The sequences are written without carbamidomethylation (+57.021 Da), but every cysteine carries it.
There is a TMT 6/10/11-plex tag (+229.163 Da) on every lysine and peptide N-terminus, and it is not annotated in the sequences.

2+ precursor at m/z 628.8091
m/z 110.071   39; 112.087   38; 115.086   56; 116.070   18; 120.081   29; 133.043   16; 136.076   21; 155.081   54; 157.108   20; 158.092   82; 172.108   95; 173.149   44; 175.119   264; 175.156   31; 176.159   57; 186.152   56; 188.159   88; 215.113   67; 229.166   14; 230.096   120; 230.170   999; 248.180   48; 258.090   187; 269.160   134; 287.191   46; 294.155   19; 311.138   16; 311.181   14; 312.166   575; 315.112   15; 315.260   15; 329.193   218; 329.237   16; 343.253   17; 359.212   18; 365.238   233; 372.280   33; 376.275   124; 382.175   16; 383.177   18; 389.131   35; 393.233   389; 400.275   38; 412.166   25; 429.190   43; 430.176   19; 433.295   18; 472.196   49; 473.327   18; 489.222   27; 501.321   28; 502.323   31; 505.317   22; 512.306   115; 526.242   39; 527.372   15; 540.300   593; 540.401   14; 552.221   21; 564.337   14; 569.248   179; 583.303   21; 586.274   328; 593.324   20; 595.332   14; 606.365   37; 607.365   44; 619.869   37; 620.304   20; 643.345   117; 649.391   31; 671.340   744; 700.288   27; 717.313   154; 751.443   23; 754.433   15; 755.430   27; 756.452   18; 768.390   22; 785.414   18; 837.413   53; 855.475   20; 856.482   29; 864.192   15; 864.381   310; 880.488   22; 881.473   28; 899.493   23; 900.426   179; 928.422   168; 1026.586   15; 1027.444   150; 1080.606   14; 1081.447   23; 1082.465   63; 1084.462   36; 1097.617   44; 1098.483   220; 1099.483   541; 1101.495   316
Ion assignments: y1+ 175.119; y3+ 329.193; y4+ 489.222; y5+ 586.274; y6+ 717.313; y7+ 864.381; b1+ 393.233; b2+ 540.300; b3+ 671.340; b4+ 768.390; b5+ 928.422; y1-H2O+ 157.108; y1-NH3+ 158.092; y2-NH3+ 215.113; y3-H2O+ 311.181; y3-NH3+ 312.166; y4-NH3+ 472.196; y5-NH3+ 569.248; y6-NH3+ 700.288; a1+ 365.238; a2+ 512.306; a3+ 643.345; a5+ 900.426; internal-PG 155.081; internal-PC-CO 230.096; internal-PC 258.090; internal-CPG 315.112; internal-MPC 389.131; internal-PCPG 412.166; R-NH3 immonium 112.087; F immonium 120.081; C(cam) immonium 133.043; Y immonium 136.076; tag ion 230.170
Leading candidate: YFMPCPGR (prob. 99%)
Elemental formula: C54[13C]4H86N13[15N]O13S2
Theoretical neutral mass: 1255.6045 Da
Matched intensity: 66%
Protein: Hemopexin (HPX, P02790)
Location: 227-234
Order taken from the database: P6-G7

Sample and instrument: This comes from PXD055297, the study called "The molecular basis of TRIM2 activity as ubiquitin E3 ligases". Species listed for the study: Homo sapiens and Mus musculus. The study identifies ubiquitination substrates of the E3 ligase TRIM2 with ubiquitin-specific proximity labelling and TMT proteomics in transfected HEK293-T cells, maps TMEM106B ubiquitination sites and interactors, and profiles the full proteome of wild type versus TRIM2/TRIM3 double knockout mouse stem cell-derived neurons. Sample conditions: method: TMT isobaric labelling, high pH reversed-phase fractionation, nanoLC-MS/MS DDA; fraction: fraction 3. The protein sample was treated with trypsin for digestion. Ion dissociation was performed by HCD.